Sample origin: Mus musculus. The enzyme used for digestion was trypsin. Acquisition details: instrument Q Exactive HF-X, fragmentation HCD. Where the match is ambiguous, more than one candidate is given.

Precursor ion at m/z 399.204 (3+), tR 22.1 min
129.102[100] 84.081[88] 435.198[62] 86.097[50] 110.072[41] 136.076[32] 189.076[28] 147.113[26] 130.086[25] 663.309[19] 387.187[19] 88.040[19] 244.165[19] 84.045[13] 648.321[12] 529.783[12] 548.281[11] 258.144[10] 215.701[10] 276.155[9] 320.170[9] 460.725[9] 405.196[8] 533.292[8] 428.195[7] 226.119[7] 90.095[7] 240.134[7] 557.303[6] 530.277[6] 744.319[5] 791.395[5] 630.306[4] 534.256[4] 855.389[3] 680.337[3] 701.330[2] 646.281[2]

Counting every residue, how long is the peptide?
9 residues.

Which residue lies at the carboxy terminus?
It is lysine (K).

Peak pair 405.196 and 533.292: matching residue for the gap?
The gap equals 128.096 and corresponds to lysine (K), which has a residue mass of 128.095.

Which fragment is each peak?
147.113 (y1 +K); 276.155 (y2 +E); 405.196 (y3 +E); 533.292 (y4 +K); 648.321 (y5 +D); 320.170 (b2 +RY); 435.198 (b3 +D); 548.281 (b4 +L); 663.309 (b5 +D); 791.395 (b6 +K); 460.725 (b7^2 +E); 129.102 (y1-H2O); 130.086 (y1-NH3); 258.144 (y2-H2O); 387.187 (y3-H2O); 630.306 (y5-H2O); 530.277 (b4-H2O); 646.281 (b5-NH3); 84.045 (E-H2O immonium); 84.081 (K-NH3 immonium); 86.097 (L/I immonium); 88.040 (D immonium); 136.076 (Y immonium)

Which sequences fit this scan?
RYDLDKEEK
Reliability: very high, 99%
Next best: none close

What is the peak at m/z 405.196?
The ion y3 accounts for m/z 405.196: the last 3 residues (EEK), charge 1+.

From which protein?
M-phase phosphoprotein 8 (Mphosph8, Q3TYA6), residues 421 to 429.

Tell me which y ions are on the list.
y1, y2, y3, y4 and y5.

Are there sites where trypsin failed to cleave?
2 missed, following R1 and K6.